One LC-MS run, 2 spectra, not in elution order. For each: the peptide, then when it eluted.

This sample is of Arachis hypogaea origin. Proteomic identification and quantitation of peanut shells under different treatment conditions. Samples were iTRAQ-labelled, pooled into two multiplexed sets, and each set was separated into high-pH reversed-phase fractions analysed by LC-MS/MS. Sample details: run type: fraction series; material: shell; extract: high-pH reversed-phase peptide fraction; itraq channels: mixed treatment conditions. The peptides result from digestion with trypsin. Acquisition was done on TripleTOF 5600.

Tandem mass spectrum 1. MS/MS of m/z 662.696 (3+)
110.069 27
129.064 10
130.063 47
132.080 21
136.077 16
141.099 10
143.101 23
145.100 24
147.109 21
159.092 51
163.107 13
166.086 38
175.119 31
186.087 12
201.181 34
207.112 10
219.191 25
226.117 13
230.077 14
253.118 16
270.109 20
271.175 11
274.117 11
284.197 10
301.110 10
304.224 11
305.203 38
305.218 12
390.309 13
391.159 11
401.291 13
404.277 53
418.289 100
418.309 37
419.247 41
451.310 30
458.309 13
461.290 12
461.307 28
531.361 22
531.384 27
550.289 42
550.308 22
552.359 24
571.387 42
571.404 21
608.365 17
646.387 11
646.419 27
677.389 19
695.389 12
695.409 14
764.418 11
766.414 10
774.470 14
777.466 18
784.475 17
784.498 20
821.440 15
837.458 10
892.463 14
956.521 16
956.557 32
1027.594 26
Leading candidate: (itraq8)-ILDQGQAGDNVGLLLR
Confidence in the match: almost certain, 99%
Marked peaks: y1 (175.119), y3 (401.291), y5 (571.387), y7 (784.498), y9 (956.557), y10 (1027.594), b1 (418.289), b2 (531.384), b3 (646.419), b4 (774.470), y2-NH3 (271.175), a1 (390.309), int(GLL) (284.197)
Recorded at 39.8 min

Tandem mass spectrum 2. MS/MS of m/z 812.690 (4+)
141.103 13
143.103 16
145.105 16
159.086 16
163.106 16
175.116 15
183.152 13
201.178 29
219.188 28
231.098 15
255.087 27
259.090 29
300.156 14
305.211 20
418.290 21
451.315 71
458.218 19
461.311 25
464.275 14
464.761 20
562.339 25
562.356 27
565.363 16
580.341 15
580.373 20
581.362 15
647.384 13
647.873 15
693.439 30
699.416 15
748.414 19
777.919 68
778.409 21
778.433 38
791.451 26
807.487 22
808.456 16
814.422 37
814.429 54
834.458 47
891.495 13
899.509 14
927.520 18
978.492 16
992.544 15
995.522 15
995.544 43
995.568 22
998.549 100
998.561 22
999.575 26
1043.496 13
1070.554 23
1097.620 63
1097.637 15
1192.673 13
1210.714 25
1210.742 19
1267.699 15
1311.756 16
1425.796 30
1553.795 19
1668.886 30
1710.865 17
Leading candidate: (itraq8)-SGLHDLAVLTGGELITEELGMNLEK(itraq8)
Confidence in the match: almost certain, 99%
Marked peaks: y1 (451.315), y3 (693.439), y4 (807.487), y6 (995.544), b3 (562.356), b4 (699.416), b5 (814.429), b6 (927.520), b7 (998.561), b8 (1097.620), b9 (1210.714), b10 (1311.756), b12 (1425.796), b13++ (777.919), b14++ (834.458), b10-H2O++ (647.384), precursor-NH3++++ (808.456), int(DLA) (300.156), cleaved tag (305.211)
Recorded at 55.7 min